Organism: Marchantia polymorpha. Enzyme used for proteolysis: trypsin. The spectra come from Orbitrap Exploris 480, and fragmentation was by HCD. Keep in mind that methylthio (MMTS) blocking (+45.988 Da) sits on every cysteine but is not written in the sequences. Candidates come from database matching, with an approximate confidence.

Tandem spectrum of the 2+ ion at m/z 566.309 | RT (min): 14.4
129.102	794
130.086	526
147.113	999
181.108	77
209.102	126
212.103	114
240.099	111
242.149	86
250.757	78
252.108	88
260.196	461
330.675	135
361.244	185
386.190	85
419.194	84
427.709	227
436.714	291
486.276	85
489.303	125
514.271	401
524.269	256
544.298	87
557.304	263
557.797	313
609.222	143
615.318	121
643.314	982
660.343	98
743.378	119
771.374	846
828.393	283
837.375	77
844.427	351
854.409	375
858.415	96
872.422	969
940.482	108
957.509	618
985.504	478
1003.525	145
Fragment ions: 147.113: y1; 260.196: y2; 361.244: y3; 489.303: y4; 514.271: b5; 643.314: b6; 771.374: b7; 386.190: b7 2+; 872.422: b8; 436.714: b8 2+; 985.504: b9; 129.102: y1-H2O; 130.086: y1-NH3; 854.409: b8-H2O; 427.709: b8-H2O 2+; 486.276: a5; 615.318: a6; 743.378: a7; 844.427: a8; 957.509: a9; 557.304: prec-H2O 2+; 557.797: prec-NH3 2+
Plausible peptides:
1) RAQSAEQTLK 0.99
Chemical formula: C46H82N16O17
Monoisotopic mass: 1130.6044 Da
Matched intensity: 81%
Bonds covered: 5 of 9
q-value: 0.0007
Precursor neutral mass: 1130.603 Da